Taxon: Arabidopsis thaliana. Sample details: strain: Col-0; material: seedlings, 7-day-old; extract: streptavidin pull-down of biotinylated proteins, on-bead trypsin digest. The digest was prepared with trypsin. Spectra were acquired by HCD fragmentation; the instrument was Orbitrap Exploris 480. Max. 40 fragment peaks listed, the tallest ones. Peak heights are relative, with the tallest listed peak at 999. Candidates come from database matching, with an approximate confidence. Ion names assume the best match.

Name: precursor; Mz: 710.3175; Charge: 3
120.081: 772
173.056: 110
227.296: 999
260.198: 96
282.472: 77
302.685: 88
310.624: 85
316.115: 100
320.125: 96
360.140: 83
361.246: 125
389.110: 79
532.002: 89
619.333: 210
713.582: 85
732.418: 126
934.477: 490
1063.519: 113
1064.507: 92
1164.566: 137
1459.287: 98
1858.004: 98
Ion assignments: 120.081 = immonium F; 173.056 = b(2); 260.198 = y(2); 316.115 = int ADE; 320.125 = b(3); 360.140 = int EET; 361.246 = y(3); 619.333 = y(5); 732.418 = y(6); 934.477 = y(8); 1063.519 = y(9); 1164.566 = y(10)
Shortlist: {"GDFADEASATTESDIEETLK": "strong, 90%"}
Modifications: none
Calculated mass: 2127.9332 Da
Matched intensity: 58%
Backbone bonds with an ion: 9 of 19
Order taken from the database: G1-D2, A4-T10, S13-D14, L19-K20